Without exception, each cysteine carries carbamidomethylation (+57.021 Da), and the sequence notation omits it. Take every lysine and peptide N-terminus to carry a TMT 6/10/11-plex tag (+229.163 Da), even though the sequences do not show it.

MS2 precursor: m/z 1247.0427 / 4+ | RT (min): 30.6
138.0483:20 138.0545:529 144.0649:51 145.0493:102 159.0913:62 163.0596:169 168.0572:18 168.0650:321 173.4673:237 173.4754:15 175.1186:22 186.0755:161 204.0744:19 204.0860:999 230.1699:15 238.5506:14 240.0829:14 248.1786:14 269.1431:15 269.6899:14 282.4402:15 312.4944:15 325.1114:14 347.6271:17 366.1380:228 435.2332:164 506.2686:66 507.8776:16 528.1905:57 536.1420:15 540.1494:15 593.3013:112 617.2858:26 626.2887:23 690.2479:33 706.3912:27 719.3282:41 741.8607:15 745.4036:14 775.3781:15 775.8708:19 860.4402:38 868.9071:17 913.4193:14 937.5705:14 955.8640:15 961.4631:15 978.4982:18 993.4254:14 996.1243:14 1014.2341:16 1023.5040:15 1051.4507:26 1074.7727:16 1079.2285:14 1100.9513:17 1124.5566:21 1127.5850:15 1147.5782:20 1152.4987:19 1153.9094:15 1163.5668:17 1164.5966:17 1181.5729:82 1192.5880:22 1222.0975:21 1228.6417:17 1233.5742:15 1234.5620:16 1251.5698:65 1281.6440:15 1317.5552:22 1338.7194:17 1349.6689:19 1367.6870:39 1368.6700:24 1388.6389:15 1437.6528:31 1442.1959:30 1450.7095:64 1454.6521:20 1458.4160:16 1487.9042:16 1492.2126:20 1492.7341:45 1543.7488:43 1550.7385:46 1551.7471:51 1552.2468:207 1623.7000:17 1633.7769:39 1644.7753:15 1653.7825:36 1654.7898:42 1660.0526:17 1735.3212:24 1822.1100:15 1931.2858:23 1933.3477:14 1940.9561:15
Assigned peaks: [(138.0545, "oxonium HexNAc fragment"), (144.0649, "oxonium HexNAc fragment"), (159.0913, "imm. W"), (168.0650, "oxonium HexNAc-2H2O"), (175.1186, "y1"), (186.0755, "oxonium HexNAc-H2O"), (204.0860, "oxonium HexNAc"), (230.1699, "whole tag"), (366.1380, "oxonium HexHexNAc"), (435.2332, "y3"), (506.2686, "y4"), (528.1905, "oxonium Hex2HexNAc"), (593.3013, "y5"), (706.3912, "y6"), (719.3282, "b4"), (961.4631, "y9-NH3"), (978.4982, "y9"), (1147.5782, "y11-NH3"), (1164.5966, "y11"), (1234.5620, "b8"), (1450.7095, "Y1++"), (1552.2468, "Y2++")]
Top hit: NNCTETVWLWSVGTNISAPYR, glycosylated (about 2288 Da of glycan, composition uncertain)
Certainty: highly likely, 90%

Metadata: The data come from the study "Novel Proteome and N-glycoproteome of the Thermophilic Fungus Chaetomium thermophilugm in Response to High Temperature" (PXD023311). The sample was obtained from Thermochaetoides thermophila. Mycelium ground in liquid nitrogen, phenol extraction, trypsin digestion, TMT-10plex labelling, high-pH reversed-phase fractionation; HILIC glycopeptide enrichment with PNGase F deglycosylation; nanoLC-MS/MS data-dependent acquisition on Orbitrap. Experimental condition: strain: CGMCC 3.17990; material: mycelium; medium: CCM medium; time: 3 days growth; temperature: 30, 50 and 55 °C mixed in one TMT set; fraction: 15. Proteolysis: trypsin. Instrument: Q Exactive Plus (fragmentation by HCD).